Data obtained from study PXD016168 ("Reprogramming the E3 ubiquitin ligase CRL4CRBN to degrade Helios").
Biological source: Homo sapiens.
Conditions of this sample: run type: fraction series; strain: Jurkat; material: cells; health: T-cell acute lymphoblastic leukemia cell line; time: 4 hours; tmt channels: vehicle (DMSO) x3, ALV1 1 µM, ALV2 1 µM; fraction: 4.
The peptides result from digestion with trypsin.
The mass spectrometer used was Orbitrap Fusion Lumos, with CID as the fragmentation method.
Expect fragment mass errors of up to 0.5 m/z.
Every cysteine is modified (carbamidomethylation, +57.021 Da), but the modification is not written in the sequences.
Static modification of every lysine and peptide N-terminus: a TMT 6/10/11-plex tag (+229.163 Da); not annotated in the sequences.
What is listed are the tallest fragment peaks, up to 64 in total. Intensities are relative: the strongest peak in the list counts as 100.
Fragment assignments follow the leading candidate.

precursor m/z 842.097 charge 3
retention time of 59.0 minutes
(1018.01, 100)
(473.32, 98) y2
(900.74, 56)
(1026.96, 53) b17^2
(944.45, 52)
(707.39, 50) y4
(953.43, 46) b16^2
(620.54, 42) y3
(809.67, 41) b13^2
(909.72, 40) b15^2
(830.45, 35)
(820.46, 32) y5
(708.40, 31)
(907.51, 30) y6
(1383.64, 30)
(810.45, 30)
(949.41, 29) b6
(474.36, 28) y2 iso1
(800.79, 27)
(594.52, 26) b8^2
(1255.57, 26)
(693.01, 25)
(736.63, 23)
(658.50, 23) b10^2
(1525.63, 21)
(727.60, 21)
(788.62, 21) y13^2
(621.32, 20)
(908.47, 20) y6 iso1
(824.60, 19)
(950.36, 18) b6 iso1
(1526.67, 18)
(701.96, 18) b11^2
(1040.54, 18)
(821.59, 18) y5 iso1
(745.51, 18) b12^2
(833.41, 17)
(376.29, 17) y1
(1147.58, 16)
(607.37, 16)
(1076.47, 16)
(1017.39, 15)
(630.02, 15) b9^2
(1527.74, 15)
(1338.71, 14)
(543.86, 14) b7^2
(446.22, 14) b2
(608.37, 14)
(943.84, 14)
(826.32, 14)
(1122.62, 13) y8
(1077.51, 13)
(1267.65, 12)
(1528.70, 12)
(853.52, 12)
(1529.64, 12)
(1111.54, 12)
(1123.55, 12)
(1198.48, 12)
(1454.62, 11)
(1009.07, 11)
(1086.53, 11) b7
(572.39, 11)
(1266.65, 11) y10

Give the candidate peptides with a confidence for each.
SEPQYDHTAGSSQSLSFPK
P(correct): 99%

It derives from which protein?
BLOC-2 complex member HPS5 (HPS5, Q9UPZ3), residues 276 to 294.

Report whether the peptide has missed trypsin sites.
None were missed.

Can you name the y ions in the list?
y1, y2, y3, y4, y5, y6, y8, y10 and y13.

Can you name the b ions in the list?
b2, b6, b7, b8, b9, b10, b11, b12, b13, b15, b16 and b17.